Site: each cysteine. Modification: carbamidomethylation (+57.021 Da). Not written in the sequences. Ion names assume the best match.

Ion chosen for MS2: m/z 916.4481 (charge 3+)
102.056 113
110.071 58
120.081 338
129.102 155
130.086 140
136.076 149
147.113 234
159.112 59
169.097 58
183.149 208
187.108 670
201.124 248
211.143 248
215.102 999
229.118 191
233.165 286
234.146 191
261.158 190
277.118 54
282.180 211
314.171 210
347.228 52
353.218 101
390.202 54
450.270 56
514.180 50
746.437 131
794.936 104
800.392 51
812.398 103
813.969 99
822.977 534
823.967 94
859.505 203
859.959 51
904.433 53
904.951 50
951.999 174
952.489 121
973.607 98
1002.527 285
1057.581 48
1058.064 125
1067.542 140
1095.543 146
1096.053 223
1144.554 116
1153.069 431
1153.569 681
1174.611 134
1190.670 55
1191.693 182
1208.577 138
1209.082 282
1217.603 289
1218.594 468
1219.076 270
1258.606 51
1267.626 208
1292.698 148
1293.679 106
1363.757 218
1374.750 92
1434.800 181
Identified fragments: y1 +K = 147.11, y10 = 1174.61, y12 +SL = 1374.75, y14 2+ +TL = 794.94, y17 2+ +ADQ = 952.00, y18 2+ +T = 1002.53, y20 2+ +GE = 1095.54, y21 2+ +N(deam) = 1153.07, y22 2+ +E = 1217.60, b2 +DV = 215.10, b3 +V = 314.17, b21 2+ = 1144.55, b22 2+ +E = 1209.08, y1-H2O = 129.10, y1-NH3 = 130.09, y22-H2O 2+ = 1208.58, y23-NH3 2+ = 1258.61, a2 = 187.11, imm(E) = 102.06, y20 2+ M+1 = 1096.05, y21 2+ M+1 = 1153.57
Top hit: DVVEN(deam)GETADQTLSLMEQLRGEALK
Chance of being right: 0.85
Other possibilities: DVVENGETADQ(deam)TLSLMEQLRGEALK, probability 0.05
Same sequence; the site is what is uncertain.
Mods: deamidation on N5 | Formula: C114H191N31O45S | Share of listed intensity explained: 46% | Bonds covered: 12 of 24 | Protein: Glutamine--tRNA ligase (QARS1, P47897) | Species: Homo sapiens | Observed mass: 2746.322 Da | Stretches of unproven order: D1-V2, G6-E7, A9-Q11, T12-L13, S14-L15, M16-G21, A23-L24

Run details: The sample material stems from Homo sapiens. Conditions of this sample: method: Q Exactive, LC-MS/MS. Peptides were generated by digestion with trypsin. Fragmentation | HCD.